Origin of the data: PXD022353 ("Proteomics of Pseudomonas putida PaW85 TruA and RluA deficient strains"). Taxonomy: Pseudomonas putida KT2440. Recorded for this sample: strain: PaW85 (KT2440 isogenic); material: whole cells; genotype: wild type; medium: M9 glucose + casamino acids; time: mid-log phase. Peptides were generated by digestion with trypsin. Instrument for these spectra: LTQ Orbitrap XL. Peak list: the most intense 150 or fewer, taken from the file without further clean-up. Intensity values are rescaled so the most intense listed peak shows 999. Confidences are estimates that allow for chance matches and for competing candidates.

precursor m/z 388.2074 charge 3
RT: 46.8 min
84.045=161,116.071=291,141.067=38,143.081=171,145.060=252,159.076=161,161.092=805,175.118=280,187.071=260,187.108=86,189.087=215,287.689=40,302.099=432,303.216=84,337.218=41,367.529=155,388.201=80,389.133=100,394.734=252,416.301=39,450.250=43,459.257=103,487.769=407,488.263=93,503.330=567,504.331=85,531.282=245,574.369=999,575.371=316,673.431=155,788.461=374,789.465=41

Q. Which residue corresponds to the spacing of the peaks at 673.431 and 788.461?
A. The gap amounts to 115.030; the matching residue is aspartate (D) at residue mass 115.027.

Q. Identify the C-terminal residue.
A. R (arginine).

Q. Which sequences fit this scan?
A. TSGEDVASLKR
Conf.: probable
Close rivals: STGEDVASLKR, outside chance

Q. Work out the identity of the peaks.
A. 84.045 = immonium E-18, 141.067 = int AS-18, 145.060 = int SG, 159.076 = int AS, 161.092 = a2, 175.118 = y1, 187.071 = int GE, 189.087 = b2, 287.689 = y5^2, 302.099 = int GED, 303.216 = y2, 337.218 = y6^2, 389.133 = int SGED, 394.734 = y7^2, 416.301 = y3, 450.250 = y8-18^2, 459.257 = y8^2, 487.769 = y9^2, 503.330 = y4, 504.331 = y4 13C, 531.282 = y10^2, 574.369 = y5, 575.371 = y5 13C, 673.431 = y6, 788.461 = y7, 789.465 = y7 13C

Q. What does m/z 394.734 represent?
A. The peak at m/z 394.734 is the ion y7^2, which here means the last 7 residues (DVASLKR), charge 2+.

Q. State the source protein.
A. Succinate dehydrogenase flavoprotein subunit (sdhA, Q88FA7), residues 453 to 463.

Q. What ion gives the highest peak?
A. The peak at m/z 574.369 belongs to y5, i.e. the last 5 residues (ASLKR), charge 1+.